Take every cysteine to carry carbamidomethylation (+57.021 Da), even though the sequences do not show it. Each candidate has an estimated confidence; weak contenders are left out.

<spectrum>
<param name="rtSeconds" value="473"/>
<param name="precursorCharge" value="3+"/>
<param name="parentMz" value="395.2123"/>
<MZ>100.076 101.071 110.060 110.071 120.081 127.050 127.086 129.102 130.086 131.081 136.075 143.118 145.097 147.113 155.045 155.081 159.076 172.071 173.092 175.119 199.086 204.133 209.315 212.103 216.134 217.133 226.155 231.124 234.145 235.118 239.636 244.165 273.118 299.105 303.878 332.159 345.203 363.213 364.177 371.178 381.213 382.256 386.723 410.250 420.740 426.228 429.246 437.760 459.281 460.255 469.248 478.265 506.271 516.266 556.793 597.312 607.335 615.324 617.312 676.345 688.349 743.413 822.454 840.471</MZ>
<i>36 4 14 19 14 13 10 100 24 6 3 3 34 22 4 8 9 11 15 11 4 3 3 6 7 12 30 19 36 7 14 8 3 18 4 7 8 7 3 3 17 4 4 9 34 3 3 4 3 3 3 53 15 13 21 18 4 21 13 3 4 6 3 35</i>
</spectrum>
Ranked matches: {"ATGNPKHPFSK": "99%"}
Formula: C53H82N16O15
Precursor error: +0.4 ppm
Bonds covered: 9 of 10
Residues whose order the peaks leave open: G3-N4
Explained peaks:
y1+	147.113
y2+	234.145
y3+	381.213
y4+	478.265
y4++	239.636
y5+	615.324
y6+	743.413
y7+	840.471
y7++	420.740
y9++	506.271
y10++	556.793
b2+	173.092
y1-H2O+	129.102
y1-NH3+	130.086
y2-H2O+	216.134
y4-H2O+	460.255
y4-NH3++	231.124
y5-H2O+	597.312
y7-H2O+	822.454
y8-NH3++	469.248
b2-H2O+	155.081
b3-H2O+	212.103
b7-H2O+	688.349
a2+	145.097
int TG-CO	131.081
int TG	159.076
int GN	172.071
int PK	226.155
int HP	235.118
int TGN	273.118
int PFS	332.159
int PKH	363.213
int PKHPF	607.335
immonium H	110.071
immonium F	120.081

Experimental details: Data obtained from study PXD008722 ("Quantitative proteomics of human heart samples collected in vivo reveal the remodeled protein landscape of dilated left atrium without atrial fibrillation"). Species sampled: Homo sapiens. Experimental condition: material: right atrium biopsy; clinical group: mitral valve regurgitation; fraction: 12. Enzyme: trypsin. Acquisition details: instrument Q Exactive, fragmentation HCD.